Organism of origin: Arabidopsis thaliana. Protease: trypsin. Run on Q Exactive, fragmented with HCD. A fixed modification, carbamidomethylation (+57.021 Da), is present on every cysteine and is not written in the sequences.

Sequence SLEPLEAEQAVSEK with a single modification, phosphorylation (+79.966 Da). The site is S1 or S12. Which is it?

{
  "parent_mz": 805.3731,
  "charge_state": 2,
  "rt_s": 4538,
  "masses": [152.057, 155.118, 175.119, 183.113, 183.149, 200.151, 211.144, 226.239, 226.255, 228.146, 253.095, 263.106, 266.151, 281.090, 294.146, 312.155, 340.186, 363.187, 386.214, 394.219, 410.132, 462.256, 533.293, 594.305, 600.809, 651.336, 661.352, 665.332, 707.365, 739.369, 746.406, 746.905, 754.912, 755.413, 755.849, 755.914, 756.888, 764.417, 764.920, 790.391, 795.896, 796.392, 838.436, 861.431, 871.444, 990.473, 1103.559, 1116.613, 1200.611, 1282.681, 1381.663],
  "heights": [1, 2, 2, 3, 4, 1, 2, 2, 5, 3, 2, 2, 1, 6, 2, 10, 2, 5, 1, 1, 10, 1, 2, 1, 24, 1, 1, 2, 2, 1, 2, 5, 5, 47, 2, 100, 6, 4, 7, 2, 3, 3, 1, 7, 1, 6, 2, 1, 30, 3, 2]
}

The site is S1: S[Phospho]LEPLEAEQAVSEK. b3 at 410.132, y11^2+ at 600.809 and y11 at 1200.611 can be matched with the modification on S1, but not with it on S12.

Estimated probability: 99%
Explained peaks:
183.113  b2-H3PO4
253.095  a2
281.090  b2
312.155  b3-H3PO4
340.186  int. LEP
363.187  y3
410.132  b3
462.256  y4
533.293  y5
600.809  y11^2+
651.336  b6-H3PO4
661.352  y6
665.332  y12^2+
790.391  y7
861.431  y8
990.473  y9
1103.559  y10
1200.611  y11